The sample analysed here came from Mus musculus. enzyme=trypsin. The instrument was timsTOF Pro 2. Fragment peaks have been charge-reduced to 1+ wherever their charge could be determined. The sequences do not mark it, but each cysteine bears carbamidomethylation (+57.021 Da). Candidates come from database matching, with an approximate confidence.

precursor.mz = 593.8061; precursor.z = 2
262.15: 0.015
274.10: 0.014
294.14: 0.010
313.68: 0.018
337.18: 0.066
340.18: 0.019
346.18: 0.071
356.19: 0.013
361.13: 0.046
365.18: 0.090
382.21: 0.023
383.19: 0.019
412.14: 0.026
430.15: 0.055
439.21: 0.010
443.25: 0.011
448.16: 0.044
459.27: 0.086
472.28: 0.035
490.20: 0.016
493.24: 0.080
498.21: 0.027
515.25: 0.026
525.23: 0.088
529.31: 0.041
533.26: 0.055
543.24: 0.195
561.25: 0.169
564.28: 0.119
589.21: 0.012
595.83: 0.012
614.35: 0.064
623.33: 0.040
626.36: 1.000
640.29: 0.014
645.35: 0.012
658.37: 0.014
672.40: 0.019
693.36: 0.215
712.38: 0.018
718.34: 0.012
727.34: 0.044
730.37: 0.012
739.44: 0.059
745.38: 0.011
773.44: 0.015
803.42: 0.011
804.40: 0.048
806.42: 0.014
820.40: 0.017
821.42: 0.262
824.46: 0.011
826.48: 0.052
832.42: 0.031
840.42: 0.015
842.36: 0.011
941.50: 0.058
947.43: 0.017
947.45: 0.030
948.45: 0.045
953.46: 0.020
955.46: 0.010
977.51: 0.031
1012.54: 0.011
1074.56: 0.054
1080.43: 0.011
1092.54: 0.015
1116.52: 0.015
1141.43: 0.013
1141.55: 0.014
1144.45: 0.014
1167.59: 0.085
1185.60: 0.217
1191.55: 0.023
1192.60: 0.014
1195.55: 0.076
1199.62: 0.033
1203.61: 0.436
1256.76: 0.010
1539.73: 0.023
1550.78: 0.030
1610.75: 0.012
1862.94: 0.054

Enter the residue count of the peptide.
12 residues long.

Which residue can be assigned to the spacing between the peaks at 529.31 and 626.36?
The residue mass of proline (P) is 97.05, which matches the gap of 97.05.

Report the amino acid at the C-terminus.
R, arginine.

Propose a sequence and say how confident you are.
SSADSLPGPISR (firm, 99%)

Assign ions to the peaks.
y6^2 313.68 | b4 361.13 | b5-H2O 430.15 | b5 448.16 | y4 472.28 | y5 529.31 | a6 533.26 | b6-H2O 543.24 | b6 561.25 | y6 626.36 | b7-H2O 640.29 | y7 739.44 | y8 826.48 | y9 941.50 | y10 1012.54